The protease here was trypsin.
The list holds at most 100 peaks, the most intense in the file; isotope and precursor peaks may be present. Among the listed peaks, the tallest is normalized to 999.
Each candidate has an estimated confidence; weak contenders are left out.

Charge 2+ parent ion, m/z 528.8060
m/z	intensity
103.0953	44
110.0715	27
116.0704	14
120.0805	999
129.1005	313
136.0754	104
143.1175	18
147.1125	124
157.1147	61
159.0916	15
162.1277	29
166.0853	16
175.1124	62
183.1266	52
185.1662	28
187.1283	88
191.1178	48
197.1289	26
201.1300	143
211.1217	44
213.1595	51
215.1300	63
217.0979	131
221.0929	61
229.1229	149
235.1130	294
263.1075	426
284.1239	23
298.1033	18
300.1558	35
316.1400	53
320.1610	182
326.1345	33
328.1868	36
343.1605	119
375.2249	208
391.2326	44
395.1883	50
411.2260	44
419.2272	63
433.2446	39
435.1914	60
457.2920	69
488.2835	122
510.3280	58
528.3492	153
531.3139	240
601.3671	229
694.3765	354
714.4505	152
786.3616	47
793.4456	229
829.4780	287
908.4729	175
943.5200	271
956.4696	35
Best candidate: INDLLEAIR (confidence 99%)
Modifications: none
Precursor error: -0.1 ppm
Cleavages seen: 5 of 8
Precursor neutral mass: 1055.597 Da
Order taken from the database: E6-R9
Marked peaks:
326.1345  b3-NH3
343.1605  b3
488.2835  y4
601.3671  y5
714.4505  y6
829.4780  y7
943.5200  y8